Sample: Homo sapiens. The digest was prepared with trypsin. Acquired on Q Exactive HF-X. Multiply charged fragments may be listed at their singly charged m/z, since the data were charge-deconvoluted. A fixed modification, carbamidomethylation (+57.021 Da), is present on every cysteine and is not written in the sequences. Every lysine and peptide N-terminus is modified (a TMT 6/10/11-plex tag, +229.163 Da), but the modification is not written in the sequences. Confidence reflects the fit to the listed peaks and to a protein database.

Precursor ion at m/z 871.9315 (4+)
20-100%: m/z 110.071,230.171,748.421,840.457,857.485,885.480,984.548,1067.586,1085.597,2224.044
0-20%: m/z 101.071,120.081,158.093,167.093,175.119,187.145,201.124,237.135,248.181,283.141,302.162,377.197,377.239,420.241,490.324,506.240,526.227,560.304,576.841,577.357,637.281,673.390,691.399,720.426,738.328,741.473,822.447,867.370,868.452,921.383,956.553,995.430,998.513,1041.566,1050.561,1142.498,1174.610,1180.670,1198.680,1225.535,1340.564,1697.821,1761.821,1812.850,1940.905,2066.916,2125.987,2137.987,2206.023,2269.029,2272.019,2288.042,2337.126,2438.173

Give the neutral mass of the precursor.
First m/z − 1.00728, then × 4: 3483.697 Da.

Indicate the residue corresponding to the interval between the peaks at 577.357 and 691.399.
Delta = 114.042; match: asparagine (N) (residue mass 114.043).

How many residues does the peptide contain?
The peptide is 26 residues long.

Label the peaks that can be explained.
885.480  b6
857.485  a6
110.071  imm. H
1067.586  b8-H2O
748.421  b5
984.548  b7
1085.597  b8
230.171  tag ion
1697.821  y12-CH4SO
691.399  b4
175.119  y1
377.197  y3
1225.535  y10-CH4SO
956.553  a7
2125.987  y16-CH4SO
377.239  b1
490.324  b2
738.328  y6
577.357  b3
283.141  int. PGQ
720.426  a5
673.390  b4-H2O
868.452  b6-NH3
1180.670  b9-H2O
1761.821  y12
201.124  int. LS
526.227  int. PGQQD
101.071  imm. Q
867.370  y7
1198.680  b9
120.081  imm. F
637.281  y5
1142.498  y9
995.430  y8
1940.905  y14-CH4SO
1812.850  y13-CH4SO
1340.564  y11-CH4SO
2269.029  y17-H2O
158.093  y1-NH3
506.240  y4
237.135  int. HV

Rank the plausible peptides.
FLSNGHVTIPGQQDKDM[Oxidation]FQETMEAMR 0.99

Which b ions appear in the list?
b1, b2, b3, b4, b5, b6, b7, b8 and b9.

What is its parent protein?
Myosin-9 (MYH9, P35579), residues 302 to 327.

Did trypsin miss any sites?
Cleavage did not occur after K15; the total is 1.

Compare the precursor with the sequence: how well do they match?
By calculation the m/z is 871.9320, which means an error of -0.6 ppm.